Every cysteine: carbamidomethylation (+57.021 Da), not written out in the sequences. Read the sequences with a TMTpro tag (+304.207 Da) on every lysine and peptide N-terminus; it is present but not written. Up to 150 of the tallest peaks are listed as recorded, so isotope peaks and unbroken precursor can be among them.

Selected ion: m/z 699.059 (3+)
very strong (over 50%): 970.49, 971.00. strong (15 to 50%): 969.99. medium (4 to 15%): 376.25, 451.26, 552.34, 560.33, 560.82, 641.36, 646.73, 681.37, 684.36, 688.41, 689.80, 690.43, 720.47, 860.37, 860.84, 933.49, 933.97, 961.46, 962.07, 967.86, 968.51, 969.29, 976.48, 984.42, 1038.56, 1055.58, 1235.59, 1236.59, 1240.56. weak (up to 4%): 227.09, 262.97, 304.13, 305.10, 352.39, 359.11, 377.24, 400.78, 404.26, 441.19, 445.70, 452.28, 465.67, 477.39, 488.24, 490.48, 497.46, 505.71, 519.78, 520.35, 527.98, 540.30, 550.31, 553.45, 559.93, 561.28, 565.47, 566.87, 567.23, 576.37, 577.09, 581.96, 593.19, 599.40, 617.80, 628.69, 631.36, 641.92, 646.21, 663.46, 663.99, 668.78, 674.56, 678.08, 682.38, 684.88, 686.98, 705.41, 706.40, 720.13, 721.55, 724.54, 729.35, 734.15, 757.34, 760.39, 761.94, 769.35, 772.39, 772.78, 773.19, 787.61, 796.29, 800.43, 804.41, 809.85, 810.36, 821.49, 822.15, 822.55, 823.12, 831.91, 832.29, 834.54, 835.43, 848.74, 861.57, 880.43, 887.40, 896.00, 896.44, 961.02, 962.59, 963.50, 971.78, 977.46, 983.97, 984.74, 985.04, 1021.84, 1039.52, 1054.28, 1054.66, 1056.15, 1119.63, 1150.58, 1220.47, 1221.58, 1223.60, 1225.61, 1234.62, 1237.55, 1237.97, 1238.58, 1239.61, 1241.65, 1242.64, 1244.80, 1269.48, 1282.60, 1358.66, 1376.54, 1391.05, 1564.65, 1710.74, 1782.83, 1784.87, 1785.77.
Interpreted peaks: 451.26: y1; 552.34: y2; 720.47: y4; 560.33: y7(2+); 1234.62: y8; 617.80: y8(2+); 809.85: y12(2+); 860.37: y13(2+); 376.25: b1; 576.37: b3; 705.41: b4; 804.41: b5; 976.48: b7; 631.36: b9(2+); 823.12: b13(2+); 377.24: b1+i; 452.28: y1+i; 553.45: y2+i; 706.40: b4+i; 721.55: y4+i; 977.46: b7+i
Candidate: ATVEVGDRENPATK - highly likely, 90%
Modifications: only the fixed ones
Monoisotopic mass: 2094.1566 Da
Intensity explained: 14%
Cleavages seen: 11 of 13
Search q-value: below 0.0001
Protein: Cytochrome (KY5_7053c, A0A291QK38)
Position in protein: 136-149
Taxon: Streptomyces formicae
Observed mass: 2094.155 Da
Residues whose order the peaks leave open: R8-E9, P11-A12

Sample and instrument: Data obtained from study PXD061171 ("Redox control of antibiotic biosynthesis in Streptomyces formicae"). The sample is from Streptomyces formicae. Experimental condition: material: whole-cell biomass; medium: SFM agar; time: 5 days growth. The proteins underwent trypsin digestion. Note that the data were acquired on Orbitrap Eclipse with CID fragmentation. Fragment tolerance: 0.5 m/z.